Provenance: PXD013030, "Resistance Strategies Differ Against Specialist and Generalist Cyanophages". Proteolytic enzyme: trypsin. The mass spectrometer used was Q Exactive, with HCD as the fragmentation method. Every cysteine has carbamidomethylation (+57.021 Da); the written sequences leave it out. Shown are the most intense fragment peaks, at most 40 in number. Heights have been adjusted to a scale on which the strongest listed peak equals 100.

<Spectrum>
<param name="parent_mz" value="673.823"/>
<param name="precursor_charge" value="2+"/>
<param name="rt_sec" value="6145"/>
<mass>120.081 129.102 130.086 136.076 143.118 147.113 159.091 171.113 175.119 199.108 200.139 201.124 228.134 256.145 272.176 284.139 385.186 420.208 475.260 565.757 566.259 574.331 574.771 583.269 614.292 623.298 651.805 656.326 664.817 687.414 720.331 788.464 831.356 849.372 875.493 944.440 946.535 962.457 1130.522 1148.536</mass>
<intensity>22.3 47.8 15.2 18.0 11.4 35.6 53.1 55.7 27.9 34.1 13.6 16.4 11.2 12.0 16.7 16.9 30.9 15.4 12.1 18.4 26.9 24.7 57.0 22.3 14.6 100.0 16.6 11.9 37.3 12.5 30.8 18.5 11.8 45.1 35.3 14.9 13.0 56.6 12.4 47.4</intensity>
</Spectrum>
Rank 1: TPWLEHYGTDK, probability 0.99
Calculated mass: 1345.6303 Da
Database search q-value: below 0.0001
Measured neutral mass: 1345.631 Da
Residues whose order the peaks leave open: G8-D10
Peak assignments: 129.102 is y1-H2O; 130.086 is y1-NH3; 136.076 is imm. Y; 147.113 is y1; 159.091 is imm. W; 171.113 is a2; 199.108 is b2; 256.145 is int. PW-CO; 284.139 is int. PW; 385.186 is b3; 420.208 is y4; 566.259 is y9-NH3++; 574.771 is y9++; 583.269 is y5; 614.292 is y10-H2O++; 623.298 is y10++; 664.817 is parent-H2O++; 720.331 is y6; 831.356 is y7-H2O; 849.372 is y7; 944.440 is y8-H2O; 962.457 is y8; 1130.522 is y9-H2O; 1148.536 is y9
Another precursor seems to contribute: ISSNASTIVASAAR/2 at m/z 674.36, with 175.119 is y1; 201.124 is b2; 475.260 is y5; 574.331 is y6; 687.414 is y7; 788.464 is y8; 875.493 is y9; 946.535 is y10